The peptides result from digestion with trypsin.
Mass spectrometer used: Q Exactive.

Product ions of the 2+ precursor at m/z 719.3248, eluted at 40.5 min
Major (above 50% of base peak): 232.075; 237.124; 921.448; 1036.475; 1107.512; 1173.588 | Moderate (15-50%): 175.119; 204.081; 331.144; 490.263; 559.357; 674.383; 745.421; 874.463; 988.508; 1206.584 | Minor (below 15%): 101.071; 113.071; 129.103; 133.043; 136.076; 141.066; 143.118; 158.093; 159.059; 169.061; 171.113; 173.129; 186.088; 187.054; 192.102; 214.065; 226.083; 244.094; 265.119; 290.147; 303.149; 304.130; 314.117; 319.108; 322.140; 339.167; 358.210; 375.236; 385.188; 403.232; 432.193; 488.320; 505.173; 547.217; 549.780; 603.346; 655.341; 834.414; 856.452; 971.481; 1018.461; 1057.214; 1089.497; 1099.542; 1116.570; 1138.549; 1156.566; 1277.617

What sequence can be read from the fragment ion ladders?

Precursor: m/z 719.3248; charge: 2+; neutral mass: 1436.635 Da.

y ladder from the C-terminus, baseline water + proton = 19.018:
y1 175.119: +156.101 = R
y2 290.147: +115.028 = D
y3 403.232: +113.085 = L/I
y4 490.263: +87.031 = S
y5 603.346: +113.083 = L/I
y6 674.383: +71.037 = A
y7 834.414: +160.031 = C(+57.02)
y8 921.448: +87.034 = S
y9 1036.475: +115.027 = D
y10 1107.512: +71.037 = A
y11 1206.584: +99.072 = V
y12 1277.617: +71.033 = A
From the final y ion to the whole peptide (MH+): 160.03 = C(+57.02)

In the b series, reading runs from the N-terminus and begins at a proton (1.007):
b2 232.075: +231.068 = possibly A + C(+57.02) (order not shown)
b3 331.144: +99.069 = V

matched_peptide = C[Carbamidomethyl]AVADSC[Carbamidomethyl]AISLDR; calculated_mass = 1436.639 Da. Telling L from I takes more than these masses.

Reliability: secure
Peak annotations:
133.043: a(1)
143.118: AV-CO internal
158.093: y(1)-NH3
171.113: AV internal
175.119: y(1)
204.081: a(2)
214.065: b(2)-H2O
232.075: b(2)
290.147: y(2)
303.149: a(3)
319.108: SC[Carbamidomethyl]A internal
331.144: b(3)
403.232: y(3)
432.193: SC[Carbamidomethyl]AI internal
490.263: y(4)
603.346: y(5)
674.383: y(6)
834.414: y(7)
921.448: y(8)
1018.461: y(9)-H2O
1036.475: y(9)
1089.497: y(10)-H2O
1107.512: y(10)
1206.584: y(11)
1277.617: y(12)